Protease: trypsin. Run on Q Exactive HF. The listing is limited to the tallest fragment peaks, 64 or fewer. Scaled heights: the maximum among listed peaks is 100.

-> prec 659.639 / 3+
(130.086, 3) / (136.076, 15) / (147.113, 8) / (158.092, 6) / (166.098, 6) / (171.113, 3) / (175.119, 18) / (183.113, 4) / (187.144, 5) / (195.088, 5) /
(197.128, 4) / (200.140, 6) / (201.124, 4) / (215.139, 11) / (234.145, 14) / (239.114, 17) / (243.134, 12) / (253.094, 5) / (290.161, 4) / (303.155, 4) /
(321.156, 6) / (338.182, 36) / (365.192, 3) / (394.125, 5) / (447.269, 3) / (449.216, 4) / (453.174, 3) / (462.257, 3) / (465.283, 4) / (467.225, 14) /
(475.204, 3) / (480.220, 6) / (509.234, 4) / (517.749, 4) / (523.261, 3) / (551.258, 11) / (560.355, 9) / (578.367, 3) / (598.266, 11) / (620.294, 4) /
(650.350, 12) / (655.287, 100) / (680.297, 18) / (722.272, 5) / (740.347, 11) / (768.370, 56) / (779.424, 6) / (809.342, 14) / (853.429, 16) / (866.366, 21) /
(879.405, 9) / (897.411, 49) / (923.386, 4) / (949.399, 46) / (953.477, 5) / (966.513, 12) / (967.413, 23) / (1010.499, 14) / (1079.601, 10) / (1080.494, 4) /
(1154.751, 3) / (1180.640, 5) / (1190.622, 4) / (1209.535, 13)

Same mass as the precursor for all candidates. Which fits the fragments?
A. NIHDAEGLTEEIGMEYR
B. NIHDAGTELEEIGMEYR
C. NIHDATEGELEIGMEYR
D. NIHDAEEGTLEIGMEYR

Option D. Matched b and y ions per candidate: 14 for A, 13 for B, 15 for C and 17 for D.

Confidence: confident
Peak identities:
m/z 136.076: imm(Y)
m/z 158.092: y(1)-NH3
m/z 171.113: internal-IG
m/z 175.119: y(1)
m/z 187.144: internal-TL-CO
m/z 197.128: internal-TL-H2O
m/z 200.140: a(2)
m/z 215.139: internal-TL
m/z 243.134: internal-LE
m/z 253.094: internal-HD
m/z 321.156: y(2)-NH3
m/z 338.182: y(2)
m/z 365.192: b(3)
m/z 449.216: y(3)-H2O
m/z 453.174: internal-HDAE
m/z 467.225: y(3)
m/z 475.204: b(9)-H2O++
m/z 480.220: b(4)
m/z 523.261: a(5)
m/z 551.258: b(5)
m/z 598.266: y(4)
m/z 655.287: y(5)
m/z 680.297: b(6)
m/z 740.347: y(13)-H2O++
m/z 768.370: y(6)
m/z 809.342: b(7)
m/z 866.366: b(8)
m/z 879.405: y(7)-H2O
m/z 897.411: y(7)
m/z 949.399: b(9)-H2O
m/z 967.413: b(9)
m/z 1010.499: y(8)
m/z 1080.494: b(10)
m/z 1209.535: b(11)